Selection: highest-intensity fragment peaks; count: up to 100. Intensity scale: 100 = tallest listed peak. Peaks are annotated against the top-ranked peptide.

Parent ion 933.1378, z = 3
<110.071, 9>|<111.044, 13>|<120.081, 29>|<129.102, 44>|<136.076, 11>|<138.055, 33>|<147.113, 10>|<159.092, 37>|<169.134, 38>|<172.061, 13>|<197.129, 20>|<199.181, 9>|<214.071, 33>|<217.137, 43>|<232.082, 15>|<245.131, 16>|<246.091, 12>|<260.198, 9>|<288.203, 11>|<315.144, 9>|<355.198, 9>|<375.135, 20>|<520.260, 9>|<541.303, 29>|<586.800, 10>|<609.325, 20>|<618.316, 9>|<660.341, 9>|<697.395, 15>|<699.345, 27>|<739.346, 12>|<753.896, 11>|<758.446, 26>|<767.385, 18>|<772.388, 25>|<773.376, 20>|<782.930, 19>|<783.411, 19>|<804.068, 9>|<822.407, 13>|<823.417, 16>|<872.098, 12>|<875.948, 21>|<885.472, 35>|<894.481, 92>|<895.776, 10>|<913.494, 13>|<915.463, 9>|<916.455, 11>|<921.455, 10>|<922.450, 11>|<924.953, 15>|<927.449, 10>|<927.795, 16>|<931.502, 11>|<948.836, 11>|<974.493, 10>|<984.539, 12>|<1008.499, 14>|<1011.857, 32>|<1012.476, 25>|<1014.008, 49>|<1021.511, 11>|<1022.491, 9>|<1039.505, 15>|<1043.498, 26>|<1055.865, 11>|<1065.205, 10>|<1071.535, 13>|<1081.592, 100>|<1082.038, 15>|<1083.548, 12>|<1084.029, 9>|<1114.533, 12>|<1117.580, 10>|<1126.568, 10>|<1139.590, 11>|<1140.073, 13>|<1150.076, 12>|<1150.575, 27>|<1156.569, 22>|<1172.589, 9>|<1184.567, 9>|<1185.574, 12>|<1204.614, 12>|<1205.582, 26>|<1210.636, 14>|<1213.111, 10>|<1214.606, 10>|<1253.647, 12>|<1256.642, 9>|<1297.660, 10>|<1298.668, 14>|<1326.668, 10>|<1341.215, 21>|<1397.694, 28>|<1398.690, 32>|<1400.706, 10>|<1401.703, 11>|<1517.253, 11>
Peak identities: 660.341: y5, 823.417: y6 +Y, 1043.498: y8 +GY, 1397.694: y11 +PEK, 699.345: y11++, 915.463: y15++, 1150.076: y19++, 1039.505: b9, 520.260: b9++, 1253.647: b11 +IT, 1400.706: b12 +F, 1205.582: y20-NH3++, 618.316: b5-H2O, 1021.511: b9-H2O, 1022.491: b9-NH3, 927.449: precursor-NH3+++, 110.071: imm H, 120.081: imm F, 136.076: imm Y, 159.092: imm W, 1150.575: y19++ M+1, 1398.690: y11 M+1, 1401.703: b12 M+1
Suggested sequence: LAWQHFNAAITFPEKGYYEVWAR
Confidence in the match: 0.90
Molecular formula: C135H185N33O33; Precursor error: +3.7 ppm; Share of listed intensity explained: 22%; Backbone bonds with an ion: 8 of 22; Source protein: Sulfite oxidase (Celly_3002, F0RCT7); Residues: 350-372; Neutral mass: 2796.392 Da

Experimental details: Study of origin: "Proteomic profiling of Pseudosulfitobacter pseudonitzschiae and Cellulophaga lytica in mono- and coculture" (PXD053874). The study covers Cellulophaga lytica and Pseudosulfitobacter pseudonitzschiae. Experimental condition: material: cells from agar colonies; medium: RMAR agar (1.2% agar). Proteolysis was carried out with trypsin. Note that the data were acquired on Orbitrap Exploris 480 with HCD fragmentation.